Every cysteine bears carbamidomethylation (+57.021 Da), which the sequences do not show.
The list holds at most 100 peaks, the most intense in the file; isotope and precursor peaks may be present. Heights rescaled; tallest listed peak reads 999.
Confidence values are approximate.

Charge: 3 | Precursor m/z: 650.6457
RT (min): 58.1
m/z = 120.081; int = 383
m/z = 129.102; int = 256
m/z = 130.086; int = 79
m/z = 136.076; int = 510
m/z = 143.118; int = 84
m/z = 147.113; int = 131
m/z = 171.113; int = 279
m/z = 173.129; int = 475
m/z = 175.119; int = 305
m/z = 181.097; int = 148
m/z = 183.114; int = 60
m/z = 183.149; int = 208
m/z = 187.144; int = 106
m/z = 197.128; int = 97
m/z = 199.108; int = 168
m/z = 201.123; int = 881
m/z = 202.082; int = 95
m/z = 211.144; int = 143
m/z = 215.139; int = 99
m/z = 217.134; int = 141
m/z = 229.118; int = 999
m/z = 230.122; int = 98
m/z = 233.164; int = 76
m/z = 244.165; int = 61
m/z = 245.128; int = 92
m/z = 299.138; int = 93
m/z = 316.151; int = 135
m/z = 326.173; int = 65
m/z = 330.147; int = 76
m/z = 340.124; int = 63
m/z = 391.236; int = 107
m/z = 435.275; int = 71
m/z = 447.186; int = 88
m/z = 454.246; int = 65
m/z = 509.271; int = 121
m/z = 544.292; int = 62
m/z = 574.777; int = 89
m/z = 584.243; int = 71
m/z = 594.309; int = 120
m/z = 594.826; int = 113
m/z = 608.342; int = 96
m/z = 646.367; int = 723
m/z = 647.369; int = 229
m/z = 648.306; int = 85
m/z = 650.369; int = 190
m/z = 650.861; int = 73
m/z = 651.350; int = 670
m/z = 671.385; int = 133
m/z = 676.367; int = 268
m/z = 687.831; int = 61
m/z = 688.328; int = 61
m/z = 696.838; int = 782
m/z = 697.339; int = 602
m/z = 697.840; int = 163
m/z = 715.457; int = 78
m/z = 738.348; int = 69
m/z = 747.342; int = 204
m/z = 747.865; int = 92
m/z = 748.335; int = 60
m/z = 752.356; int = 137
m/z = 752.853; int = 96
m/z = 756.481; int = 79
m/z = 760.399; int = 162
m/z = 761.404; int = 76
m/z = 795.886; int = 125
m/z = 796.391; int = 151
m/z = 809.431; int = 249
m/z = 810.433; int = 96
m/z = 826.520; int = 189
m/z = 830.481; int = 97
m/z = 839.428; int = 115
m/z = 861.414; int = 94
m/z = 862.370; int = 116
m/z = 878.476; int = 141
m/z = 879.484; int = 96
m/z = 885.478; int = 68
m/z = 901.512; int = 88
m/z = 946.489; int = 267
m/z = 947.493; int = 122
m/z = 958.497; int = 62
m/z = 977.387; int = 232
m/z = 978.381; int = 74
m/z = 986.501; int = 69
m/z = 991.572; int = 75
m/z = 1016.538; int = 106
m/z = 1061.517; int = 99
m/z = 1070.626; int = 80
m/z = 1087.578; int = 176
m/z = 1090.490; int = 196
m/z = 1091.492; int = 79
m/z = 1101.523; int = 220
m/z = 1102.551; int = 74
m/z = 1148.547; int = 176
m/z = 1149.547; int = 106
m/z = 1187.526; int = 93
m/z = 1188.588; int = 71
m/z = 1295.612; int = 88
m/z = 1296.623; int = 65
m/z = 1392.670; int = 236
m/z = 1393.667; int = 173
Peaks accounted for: y1 at 175.119; y5 at 646.367; y6 at 809.431; y7 at 946.489; y8 at 1061.517; y9 at 1148.547; y9(2+) at 574.777; y10 at 1295.612; y10(2+) at 648.306; y11 at 1392.670; y11(2+) at 696.838; y13(2+) at 795.886; y14(2+) at 861.414; b2 at 229.118; y11-H2O(2+) at 687.831; a2 at 201.123; internal PT-CO at 171.113; internal PT-H2O at 181.097; internal PT at 199.108; internal PF-CO at 217.134; internal PF at 245.128; internal MPT at 330.147; internal SDH at 340.124; internal PFSD at 447.186; internal PFSDH at 584.243; immonium F at 120.081; immonium Y at 136.076; b2 iso1 at 230.122; y5 iso1 at 647.369; y11-H2O(2+) iso1 at 688.328; y11(2+) iso1 at 697.339; y11(2+) iso2 at 697.840; y13(2+) iso1 at 796.391; y6 iso1 at 810.433; y7 iso1 at 947.493; y9 iso1 at 1149.547; y10 iso1 at 1296.623; y11 iso1 at 1393.667
First choice: VEMPTPFSDHYPFVQR
Estimated probability: 99%
Mods: none | Monoisotopic mass: 1948.9142 Da | Error: +0.6 ppm | Bond coverage: 10 of 15 | Observed mass: 1948.915 Da | Stretches of unproven order: V1-E2, P4-T5, P12-Q15

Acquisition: Conditions of this sample: organism: Metallosphaera javensis; material: whole cells; treatment: none (host monoculture). Proteins were subjected to digestion with trypsin. Instrument: Orbitrap Exploris 480 (fragmentation by HCD).